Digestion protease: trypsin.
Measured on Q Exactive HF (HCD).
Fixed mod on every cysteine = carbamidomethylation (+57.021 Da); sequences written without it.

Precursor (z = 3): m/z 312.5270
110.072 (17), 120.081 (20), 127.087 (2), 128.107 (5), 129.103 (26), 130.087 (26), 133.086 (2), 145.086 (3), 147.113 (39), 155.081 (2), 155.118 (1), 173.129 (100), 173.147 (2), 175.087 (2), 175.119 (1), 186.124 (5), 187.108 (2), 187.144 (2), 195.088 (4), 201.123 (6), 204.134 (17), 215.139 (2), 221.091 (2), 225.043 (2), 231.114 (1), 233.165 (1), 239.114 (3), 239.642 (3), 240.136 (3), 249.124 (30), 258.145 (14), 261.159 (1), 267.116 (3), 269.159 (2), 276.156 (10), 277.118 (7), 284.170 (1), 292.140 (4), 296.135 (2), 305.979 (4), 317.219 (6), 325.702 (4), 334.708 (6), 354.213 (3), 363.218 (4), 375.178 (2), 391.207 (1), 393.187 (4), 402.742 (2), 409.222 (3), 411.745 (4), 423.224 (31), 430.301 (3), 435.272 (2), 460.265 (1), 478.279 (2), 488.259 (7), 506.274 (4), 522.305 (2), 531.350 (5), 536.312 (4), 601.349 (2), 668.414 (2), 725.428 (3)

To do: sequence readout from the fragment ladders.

Precursor m/z 312.5270, charge 3+, neutral mass 934.559 Da.

Stepping through the y ions from the C-terminus, beginning from water plus a proton (19.018):
y1 147.113: +128.095 = K
y2 204.134: +57.021 = G
y3 317.219: +113.085 = L/I
y4 430.301: +113.082 = L/I
y5 531.350: +101.049 = T
y6 668.414: +137.064 = H
y7 725.428: +57.014 = G
Delta mass, final y ion to intact peptide (MH+): 210.14 = a gap consistent with L/I + P

What the steps support is <gap 210.14>GHTLLGK; they leave the rest open. Mass does not tell L from I, so L stands for either.

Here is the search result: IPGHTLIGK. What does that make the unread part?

- IP: calculated 210.137, observed 210.14
Calculated mass 934.560 Da; observed 934.559 Da.

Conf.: 0.99
Fragment ions:
110.072: imm(H)
129.103: y1-H2O
130.087: y1-NH3
147.113: y1
186.124: y2-H2O
187.108: y2-NH3
204.134: y2
292.140: int. PGH
296.135: int. GHT
317.219: y3
325.702: y6-H2O^2
334.708: y6^2
354.213: y7-H2O^2
363.218: y7^2
393.187: int. PGHT
402.742: y8-H2O^2
409.222: int. GHTL
411.745: y8^2
430.301: y4
478.279: a5
488.259: b5-H2O
506.274: b5
531.350: y5
601.349: b6-H2O
668.414: y6
725.428: y7